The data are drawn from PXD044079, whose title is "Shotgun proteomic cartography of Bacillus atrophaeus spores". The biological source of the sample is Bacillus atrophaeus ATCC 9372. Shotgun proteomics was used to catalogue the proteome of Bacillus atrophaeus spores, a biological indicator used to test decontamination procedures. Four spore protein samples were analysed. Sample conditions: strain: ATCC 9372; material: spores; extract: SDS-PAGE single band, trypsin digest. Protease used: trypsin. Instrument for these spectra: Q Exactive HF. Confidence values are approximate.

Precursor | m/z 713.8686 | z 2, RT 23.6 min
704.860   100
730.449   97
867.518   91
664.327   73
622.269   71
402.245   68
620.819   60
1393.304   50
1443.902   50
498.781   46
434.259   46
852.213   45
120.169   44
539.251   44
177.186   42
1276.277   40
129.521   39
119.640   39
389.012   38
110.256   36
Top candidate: VSEDEHSLKAGVR
Probability: 99%
Elemental formula: C59H99N19O22
Share of listed intensity explained: 52%
Organism: Bacillus atrophaeus
Observed mass: 1425.723 Da
Residues whose order the peaks leave open: E3-D4, S7-K9, A10-R13
Peak assignments:
704.860   100 = precursor-H2O(2+)
730.449   97 = y7
867.518   91 = y8
664.327   73 = y12(2+)
622.269   71 = ?
402.245   68 = y4
620.819   60 = y11(2+)
1393.304   50 = ?
1443.902   50 = ?
498.781   46 = y9(2+)
434.259   46 = y8(2+)
852.213   45 = ?
120.169   44 = ?
539.251   44 = ?
177.186   42 = ?
1276.277   40 = ?
129.521   39 = ?
119.640   39 = ?
389.012   38 = ?
110.256   36 = ?